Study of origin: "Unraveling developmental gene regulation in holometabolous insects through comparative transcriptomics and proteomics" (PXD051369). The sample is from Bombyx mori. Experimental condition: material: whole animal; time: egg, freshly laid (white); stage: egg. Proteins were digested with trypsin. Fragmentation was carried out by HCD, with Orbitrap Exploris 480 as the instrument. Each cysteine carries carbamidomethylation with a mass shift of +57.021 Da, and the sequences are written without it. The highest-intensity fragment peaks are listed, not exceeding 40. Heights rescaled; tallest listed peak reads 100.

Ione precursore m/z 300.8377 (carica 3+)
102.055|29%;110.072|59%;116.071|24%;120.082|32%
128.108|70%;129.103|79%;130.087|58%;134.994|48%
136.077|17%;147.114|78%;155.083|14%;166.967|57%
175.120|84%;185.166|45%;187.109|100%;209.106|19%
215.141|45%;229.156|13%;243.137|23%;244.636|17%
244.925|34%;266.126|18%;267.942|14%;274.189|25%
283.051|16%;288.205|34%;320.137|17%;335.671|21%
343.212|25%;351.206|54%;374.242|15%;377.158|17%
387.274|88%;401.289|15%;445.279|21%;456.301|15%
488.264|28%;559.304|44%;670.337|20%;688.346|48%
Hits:
1) VLEAHGFK | very strong, 99%
Share of listed intensity explained: 43%
Matched peaks:
- 102.06: immonium E
- 110.07: immonium H
- 120.08: immonium F
- 129.10: y1-H2O+
- 130.09: y1-NH3+
- 147.11: y1+
- 185.17: a2+
- 244.64: y4++
- 266.13: internal AHG
- 335.67: y6-H2O++
- 351.21: y3+
- 488.26: y4+
- 559.30: y5+
- 670.34: y6-H2O+
- 688.35: y6+